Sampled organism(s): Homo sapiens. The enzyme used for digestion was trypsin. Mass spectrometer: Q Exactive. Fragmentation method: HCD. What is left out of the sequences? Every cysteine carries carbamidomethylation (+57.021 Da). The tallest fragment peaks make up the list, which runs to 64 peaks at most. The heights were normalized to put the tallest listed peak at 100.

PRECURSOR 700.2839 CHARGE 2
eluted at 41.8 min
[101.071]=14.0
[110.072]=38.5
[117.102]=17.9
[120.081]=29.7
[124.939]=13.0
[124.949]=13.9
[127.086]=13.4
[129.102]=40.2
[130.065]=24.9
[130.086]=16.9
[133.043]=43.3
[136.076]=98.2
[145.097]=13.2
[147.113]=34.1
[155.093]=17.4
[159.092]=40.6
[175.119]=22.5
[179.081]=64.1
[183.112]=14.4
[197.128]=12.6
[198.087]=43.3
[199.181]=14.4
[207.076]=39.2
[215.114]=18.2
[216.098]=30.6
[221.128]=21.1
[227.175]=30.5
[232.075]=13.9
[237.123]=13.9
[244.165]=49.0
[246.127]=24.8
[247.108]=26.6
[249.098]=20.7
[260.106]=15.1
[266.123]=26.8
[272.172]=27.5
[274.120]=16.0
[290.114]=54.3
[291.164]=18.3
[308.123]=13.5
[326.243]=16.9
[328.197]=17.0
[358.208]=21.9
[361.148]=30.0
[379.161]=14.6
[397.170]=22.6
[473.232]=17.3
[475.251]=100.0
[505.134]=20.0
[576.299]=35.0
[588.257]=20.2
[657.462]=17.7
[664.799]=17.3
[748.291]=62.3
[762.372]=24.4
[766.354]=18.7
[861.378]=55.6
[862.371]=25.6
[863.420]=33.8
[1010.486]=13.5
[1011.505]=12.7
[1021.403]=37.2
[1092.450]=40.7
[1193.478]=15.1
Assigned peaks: y1 +K = 147.113, y2 +P = 244.165, y3 +N = 358.208, y4 +D = 473.232, y5 +D = 588.257, y6 +C = 748.291, y7 +L = 861.378, y8 +C = 1021.403, y9 +A = 1092.450, b1 +(carb)-Y = 207.076, b2 +T = 308.123, b3 +A = 379.161, y1-H2O = 129.102, y1-NH3 = 130.086, b2-H2O = 290.114, b3-H2O = 361.148, a1 = 179.081, internal CDDN = 505.134, C(cam) immonium = 133.043, Y immonium = 136.076
Best match: (carb)-YTACLCDDNPK
ID confidence: 90%
Mods: carbamylation on the N-terminus
Formula: C56H86N16O22S2
Calculated mass: 1398.5544 Da
Matched intensity: 43%
Bonds covered: 10 of 10
Source protein: Prolactin-inducible protein (PIP, P12273)
Residues: 86-96
Organism: Homo sapiens
Order taken from the database: none